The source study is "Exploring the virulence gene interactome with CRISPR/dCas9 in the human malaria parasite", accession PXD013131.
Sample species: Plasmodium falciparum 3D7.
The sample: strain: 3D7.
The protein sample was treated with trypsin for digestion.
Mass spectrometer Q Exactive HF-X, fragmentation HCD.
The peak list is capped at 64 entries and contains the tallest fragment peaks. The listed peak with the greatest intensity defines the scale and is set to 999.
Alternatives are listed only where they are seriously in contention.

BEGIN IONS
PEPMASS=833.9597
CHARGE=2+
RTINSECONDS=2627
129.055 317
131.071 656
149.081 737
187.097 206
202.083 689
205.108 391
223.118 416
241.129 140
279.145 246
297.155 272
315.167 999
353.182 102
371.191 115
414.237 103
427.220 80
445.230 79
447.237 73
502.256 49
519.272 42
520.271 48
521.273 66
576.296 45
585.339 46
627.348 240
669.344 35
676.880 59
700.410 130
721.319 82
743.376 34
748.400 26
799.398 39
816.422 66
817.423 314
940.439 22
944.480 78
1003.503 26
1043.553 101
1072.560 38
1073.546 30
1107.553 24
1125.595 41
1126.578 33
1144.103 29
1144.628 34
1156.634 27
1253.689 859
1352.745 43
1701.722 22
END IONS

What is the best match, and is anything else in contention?
1) SNIVPIVEDARQPTK [near certain]

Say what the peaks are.
b2 = 202.083; b3-H2O = 297.155; b3 = 315.167; b4 = 414.237; y11^2 = 627.348; y12^2 = 676.880; y6 = 700.410; y8 = 944.480; y9 = 1043.553; y10 = 1156.634; y11 = 1253.689; y12 = 1352.745

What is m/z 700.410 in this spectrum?
mz=700.410; ion=y6; description=the last 6 residues (ARQPTK), charge 1+

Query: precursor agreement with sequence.
theoretical_mz=833.9598; error=-0.1 ppm.

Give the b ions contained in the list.
b2, b3 and b4.